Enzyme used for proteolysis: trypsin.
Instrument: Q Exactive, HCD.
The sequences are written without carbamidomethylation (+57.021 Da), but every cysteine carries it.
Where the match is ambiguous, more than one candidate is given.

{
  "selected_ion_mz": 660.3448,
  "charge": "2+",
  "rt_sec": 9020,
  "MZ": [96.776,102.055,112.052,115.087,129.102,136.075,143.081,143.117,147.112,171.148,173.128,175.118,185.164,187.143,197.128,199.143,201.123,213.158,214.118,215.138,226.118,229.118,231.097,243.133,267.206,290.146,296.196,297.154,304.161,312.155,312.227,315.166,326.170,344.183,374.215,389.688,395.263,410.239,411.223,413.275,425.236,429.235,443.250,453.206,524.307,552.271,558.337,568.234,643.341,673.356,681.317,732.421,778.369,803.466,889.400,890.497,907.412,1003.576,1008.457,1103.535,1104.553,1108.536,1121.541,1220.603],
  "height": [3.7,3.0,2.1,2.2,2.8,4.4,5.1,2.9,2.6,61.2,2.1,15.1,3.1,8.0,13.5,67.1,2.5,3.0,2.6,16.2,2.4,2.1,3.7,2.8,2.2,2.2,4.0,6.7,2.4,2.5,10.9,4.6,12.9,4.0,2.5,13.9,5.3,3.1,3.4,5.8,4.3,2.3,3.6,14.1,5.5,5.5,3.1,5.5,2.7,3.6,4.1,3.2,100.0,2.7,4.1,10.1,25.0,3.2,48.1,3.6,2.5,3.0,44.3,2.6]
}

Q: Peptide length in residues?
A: Length: 11 residues.

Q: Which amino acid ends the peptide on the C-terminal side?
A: That is arginine (R).

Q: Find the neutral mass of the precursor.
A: Neutral mass = 2 × (m/z − 1.00728) = 1318.675 Da.

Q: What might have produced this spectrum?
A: VVLTEPLDYDR
Est. probability: 0.99

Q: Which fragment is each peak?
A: 175.118 (y1), 290.146 (y2), 453.206 (y3), 568.234 (y4), 681.317 (y5), 778.369 (y6), 389.688 (y6^2+), 907.412 (y7), 1008.457 (y8), 1121.541 (y9), 1220.603 (y10), 199.143 (b2), 312.227 (b3), 413.275 (b4), 889.400 (y7-18), 1103.535 (y9-18), 552.271 (y9-18^2+), 395.263 (b4-18), 524.307 (b5-18), 171.148 (a2), 185.164 (internal VL-28), 187.143 (internal LT-28), 197.128 (internal LT-18), 201.123 (internal LD-28), 213.158 (internal VL), 215.138 (internal LT), 229.118 (internal LD), 231.097 (internal TE), 326.170 (internal PLD), 344.183 (internal LTE), 443.250 (internal VLTE), 102.055 (immonium E), 136.075 (immonium Y)

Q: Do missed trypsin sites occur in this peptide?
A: Zero.

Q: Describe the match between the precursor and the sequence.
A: Computed m/z 660.3457, giving -1.4 ppm error.